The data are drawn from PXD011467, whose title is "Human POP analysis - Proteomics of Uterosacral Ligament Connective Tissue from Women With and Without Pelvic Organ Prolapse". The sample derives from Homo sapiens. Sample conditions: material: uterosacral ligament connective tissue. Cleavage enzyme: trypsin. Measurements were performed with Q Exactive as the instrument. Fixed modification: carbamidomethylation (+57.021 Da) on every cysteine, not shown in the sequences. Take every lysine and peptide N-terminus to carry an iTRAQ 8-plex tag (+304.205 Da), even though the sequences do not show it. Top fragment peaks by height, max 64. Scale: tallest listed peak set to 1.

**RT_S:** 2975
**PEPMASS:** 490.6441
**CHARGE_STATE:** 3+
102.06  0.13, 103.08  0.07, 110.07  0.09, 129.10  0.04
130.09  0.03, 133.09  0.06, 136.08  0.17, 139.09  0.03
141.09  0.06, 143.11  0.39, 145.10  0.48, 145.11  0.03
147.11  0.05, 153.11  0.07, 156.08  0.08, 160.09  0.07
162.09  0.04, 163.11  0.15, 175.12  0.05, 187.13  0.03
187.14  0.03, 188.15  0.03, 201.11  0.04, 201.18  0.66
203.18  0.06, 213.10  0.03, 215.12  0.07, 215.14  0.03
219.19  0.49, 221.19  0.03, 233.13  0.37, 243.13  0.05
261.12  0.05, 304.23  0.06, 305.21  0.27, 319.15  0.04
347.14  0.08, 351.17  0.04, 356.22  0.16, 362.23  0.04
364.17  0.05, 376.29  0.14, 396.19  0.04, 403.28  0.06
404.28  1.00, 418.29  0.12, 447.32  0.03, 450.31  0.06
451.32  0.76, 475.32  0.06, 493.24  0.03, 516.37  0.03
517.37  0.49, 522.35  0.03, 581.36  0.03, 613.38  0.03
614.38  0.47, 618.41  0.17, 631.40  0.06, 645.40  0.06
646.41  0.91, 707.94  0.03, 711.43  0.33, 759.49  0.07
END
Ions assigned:
imm. E 102.06
imm. Y 136.08
internal-LE-CO 215.14
internal-PY-CO 233.13
internal-LE 243.13
internal-PY 261.12
cleaved tag 305.21
y3(2+) 356.22
a1 376.29
b1 404.28
y1 451.32
b2 517.37
y2 614.38
a3 618.41
b3 646.41
y3 711.43
b4 759.49
Best match: VLEIPYK, probability 95%
Formula: C56[13C]14H116N14[15N]2O17
Mass error: -0.7 ppm
Share of listed intensity explained: 57%
Observed mass: 1468.910 Da